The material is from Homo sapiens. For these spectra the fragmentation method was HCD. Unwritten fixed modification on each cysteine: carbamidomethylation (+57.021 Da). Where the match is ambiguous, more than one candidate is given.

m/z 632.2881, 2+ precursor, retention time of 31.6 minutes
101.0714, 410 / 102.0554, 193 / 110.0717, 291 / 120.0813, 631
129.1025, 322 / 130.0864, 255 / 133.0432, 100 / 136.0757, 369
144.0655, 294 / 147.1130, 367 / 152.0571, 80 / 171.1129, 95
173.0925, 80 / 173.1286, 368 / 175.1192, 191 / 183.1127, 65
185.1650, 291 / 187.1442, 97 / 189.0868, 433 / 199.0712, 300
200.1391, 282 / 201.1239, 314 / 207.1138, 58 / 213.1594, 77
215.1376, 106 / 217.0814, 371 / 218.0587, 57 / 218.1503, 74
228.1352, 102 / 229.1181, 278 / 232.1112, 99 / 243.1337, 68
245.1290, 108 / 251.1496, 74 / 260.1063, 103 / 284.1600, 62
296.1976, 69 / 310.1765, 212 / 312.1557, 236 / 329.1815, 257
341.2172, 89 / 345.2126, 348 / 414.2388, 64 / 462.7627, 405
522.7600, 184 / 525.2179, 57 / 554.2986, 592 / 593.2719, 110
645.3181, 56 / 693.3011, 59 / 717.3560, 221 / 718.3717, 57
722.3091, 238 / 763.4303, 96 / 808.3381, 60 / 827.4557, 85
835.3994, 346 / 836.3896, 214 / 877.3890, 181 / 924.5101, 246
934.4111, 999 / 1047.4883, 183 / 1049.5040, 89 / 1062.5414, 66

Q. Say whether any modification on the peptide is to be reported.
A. No modifications to list.

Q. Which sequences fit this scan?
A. DTLGCYPFYK
ID confidence: confident

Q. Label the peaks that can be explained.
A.
| m/z | ion |
|---|---|
| 120.0813 | imm. F |
| 129.1025 | y1-H2O |
| 130.0864 | y1-NH3 |
| 133.0432 | imm. C(cam) |
| 136.0757 | imm. Y |
| 147.1130 | y1 |
| 171.1129 | internal LG |
| 187.1442 | internal TL-CO |
| 189.0868 | a2 |
| 199.0712 | b2-H2O |
| 215.1376 | internal TL |
| 217.0814 | b2 |
| 218.0587 | internal GC |
| 245.1290 | internal PF |
| 310.1765 | y2 |
| 312.1557 | b3-H2O |
| 554.2986 | y4 |
| 717.3560 | y5 |
| 877.3890 | y6 |
| 934.4111 | y7 |
| 1047.4883 | y8 |
Probable second peptide in the scan: SLQVIESAMER [z=2] - y1 175.1192, b2 201.1239, b3 329.1815, y5 593.2719, y6 722.3091, y7 835.3994